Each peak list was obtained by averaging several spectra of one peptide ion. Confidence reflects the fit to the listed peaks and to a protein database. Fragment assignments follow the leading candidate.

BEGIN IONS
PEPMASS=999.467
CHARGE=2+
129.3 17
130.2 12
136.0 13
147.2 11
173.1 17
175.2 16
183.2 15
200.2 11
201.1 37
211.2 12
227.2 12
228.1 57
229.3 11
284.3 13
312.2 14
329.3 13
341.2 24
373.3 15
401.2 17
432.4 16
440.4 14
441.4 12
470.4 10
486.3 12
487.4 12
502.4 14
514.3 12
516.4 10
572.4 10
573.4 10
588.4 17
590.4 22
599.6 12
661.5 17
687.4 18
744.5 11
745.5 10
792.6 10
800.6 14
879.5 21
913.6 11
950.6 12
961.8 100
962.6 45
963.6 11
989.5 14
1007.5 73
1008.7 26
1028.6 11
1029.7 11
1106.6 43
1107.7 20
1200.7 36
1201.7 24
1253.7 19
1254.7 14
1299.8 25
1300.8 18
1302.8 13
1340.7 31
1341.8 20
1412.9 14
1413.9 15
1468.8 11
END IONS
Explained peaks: 147.2 (y1 +K), 432.4 (y3 +WV), 590.4 (y5 +GT), 661.5 (y6 +A), 792.6 (y7 +M), 879.5 (y8 +S), 950.6 (y9 +A), 1007.5 (y10 +G), 1106.6 (y11 +V), 1253.7 (y12 +F), 1340.7 (y13 +S), 1468.8 (y14 +Q), 201.1 (b2 +AE), 401.2 (b4 +EA), 228.1 (y2-H2O), 516.4 (y4-NH3), 572.4 (y5-H2O), 573.4 (y5-NH3), 989.5 (y10-H2O), 183.2 (b2-H2O), 312.2 (b3-H2O), 373.3 (a4), 1008.7 (y10 M+1), 1107.7 (y11 M+1), 1254.7 (y12 M+1), 1341.8 (y13 M+1)
Plausible peptides:
- AEEAEQSFVGASMAGTWVK	0.99
PTMs: none; Elemental formula: C87H132N22O30S; Calculated mass: 1996.9200 Da; Intensity explained: 45%; Cleavages seen: 14 of 18; Order not fixed by the main ion series: A1-E2, E3-A4, G15-T16, W17-V18

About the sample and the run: Source species: Zea mays. The technique used to fragment the peptides was HCD. Fragment tolerance: 0.5 m/z.